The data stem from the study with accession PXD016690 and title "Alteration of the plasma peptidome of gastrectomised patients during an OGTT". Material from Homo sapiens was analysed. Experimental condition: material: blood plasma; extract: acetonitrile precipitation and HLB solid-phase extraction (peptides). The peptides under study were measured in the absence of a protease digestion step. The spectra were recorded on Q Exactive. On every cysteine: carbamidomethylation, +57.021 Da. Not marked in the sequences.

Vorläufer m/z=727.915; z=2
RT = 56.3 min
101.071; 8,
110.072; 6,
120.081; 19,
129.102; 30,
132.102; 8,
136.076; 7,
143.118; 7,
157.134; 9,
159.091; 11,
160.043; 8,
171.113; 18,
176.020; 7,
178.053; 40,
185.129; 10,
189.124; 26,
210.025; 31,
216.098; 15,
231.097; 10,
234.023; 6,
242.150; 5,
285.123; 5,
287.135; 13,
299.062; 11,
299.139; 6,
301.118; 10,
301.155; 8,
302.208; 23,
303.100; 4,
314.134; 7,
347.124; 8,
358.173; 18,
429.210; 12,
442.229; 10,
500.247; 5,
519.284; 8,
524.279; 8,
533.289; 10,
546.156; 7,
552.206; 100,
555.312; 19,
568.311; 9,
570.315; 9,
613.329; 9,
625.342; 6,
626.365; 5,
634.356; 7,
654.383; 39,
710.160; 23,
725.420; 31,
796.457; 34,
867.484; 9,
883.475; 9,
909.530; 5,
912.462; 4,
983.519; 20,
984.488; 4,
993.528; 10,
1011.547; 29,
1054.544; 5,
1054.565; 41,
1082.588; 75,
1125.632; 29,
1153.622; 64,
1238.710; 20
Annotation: no ion series assigned
Proposed peptide: unidentified